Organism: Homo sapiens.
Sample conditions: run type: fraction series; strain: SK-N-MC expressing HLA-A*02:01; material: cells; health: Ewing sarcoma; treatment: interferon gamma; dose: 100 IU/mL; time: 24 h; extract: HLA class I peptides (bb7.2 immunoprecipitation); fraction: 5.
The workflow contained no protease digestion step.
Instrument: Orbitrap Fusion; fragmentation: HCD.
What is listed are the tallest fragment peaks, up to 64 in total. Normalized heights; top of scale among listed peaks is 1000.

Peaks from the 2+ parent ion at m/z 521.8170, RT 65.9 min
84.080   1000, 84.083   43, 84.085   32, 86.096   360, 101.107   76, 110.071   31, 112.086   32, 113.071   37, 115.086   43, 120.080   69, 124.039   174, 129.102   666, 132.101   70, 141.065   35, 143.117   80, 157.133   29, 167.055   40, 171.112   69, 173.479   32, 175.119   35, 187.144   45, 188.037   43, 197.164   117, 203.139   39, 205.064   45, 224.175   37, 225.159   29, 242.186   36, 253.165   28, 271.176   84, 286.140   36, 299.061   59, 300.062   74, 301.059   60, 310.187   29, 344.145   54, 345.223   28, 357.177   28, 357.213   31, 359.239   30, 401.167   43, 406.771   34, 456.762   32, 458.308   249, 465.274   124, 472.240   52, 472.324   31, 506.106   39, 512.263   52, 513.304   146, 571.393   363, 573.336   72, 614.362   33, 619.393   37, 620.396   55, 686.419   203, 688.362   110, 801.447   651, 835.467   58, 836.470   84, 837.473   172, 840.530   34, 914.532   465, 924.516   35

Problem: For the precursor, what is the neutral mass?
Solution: A neutral mass of 1041.619 Da follows from (m/z − 1.00728) × 2.

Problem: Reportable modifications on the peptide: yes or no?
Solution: No, there is none to report.

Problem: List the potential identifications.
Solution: KLDDLGLRL 99%

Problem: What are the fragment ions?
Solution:
132.101 y1
458.308 y4
571.393 y5
686.419 y6
801.447 y7
914.532 y8
242.186 b2
357.213 b3
472.240 b4
271.176 y2-NH3
224.175 b2-H2O
225.159 b2-NH3
101.107 a1
513.304 p-NH3++
143.117 int(LG-CO)
171.112 int(LG)
286.140 int(DLG)
344.145 int(LDD)
401.167 int(DDLG)
84.080 immonium K-NH3
86.096 immonium L/I
112.086 immonium R-NH3
Probable second peptide in the scan: GM(+15.99)SEFLRAL (2+, m/z 520.27): y2 203.139, b2 205.064, y3 359.239, y4 472.324, y5 619.393, y7 835.467